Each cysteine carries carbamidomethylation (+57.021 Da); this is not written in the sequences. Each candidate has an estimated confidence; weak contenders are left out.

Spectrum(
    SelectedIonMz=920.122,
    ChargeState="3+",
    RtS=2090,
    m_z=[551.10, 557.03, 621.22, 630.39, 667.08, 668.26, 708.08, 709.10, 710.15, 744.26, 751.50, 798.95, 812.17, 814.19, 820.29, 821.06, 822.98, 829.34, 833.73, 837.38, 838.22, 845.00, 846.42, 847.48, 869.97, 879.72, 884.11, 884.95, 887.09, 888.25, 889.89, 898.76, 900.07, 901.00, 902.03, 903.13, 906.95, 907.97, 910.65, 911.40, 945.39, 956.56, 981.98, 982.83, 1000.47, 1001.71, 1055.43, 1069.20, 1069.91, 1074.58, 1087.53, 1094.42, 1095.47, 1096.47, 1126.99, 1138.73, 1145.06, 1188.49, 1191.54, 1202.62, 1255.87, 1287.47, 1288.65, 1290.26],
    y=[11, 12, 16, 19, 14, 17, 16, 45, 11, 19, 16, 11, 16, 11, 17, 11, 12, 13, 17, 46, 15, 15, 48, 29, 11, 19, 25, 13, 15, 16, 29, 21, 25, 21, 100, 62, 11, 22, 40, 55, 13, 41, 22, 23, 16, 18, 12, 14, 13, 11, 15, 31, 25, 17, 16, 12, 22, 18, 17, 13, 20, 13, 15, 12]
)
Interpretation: TFQEDSSPVVHQSLQEVSEPLTATK as its M+1 isotope
Conf.: 0.85
Share of listed intensity explained: 23%
Source protein: Tyrosine-protein phosphatase non-receptor type 14 (PTPN14, Q15678)
Taxon: Homo sapiens
Observed mass: 2757.344 Da (M+1 peak)
Peak identities: y6 = 630.39, y8 = 846.42, y9 = 945.39, y10 = 1074.58, y11 = 1202.62, y16++ = 884.11, y18++ = 981.98, y20++ = 1069.20, y23+++ = 837.38, b5 = 621.22, b16++ = 906.95, b17++ = 956.56, y8 13C = 847.48

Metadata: Source organism: Homo sapiens. The sample: strain: HEK293T; material: cell lysate; extract: FLAG-M2 immunoprecipitation, in-gel digest. Cleavage enzyme: trypsin. Instrument: Orbitrap Fusion Lumos (fragmentation by CID). Fragment m/z values are accurate only to about 0.5.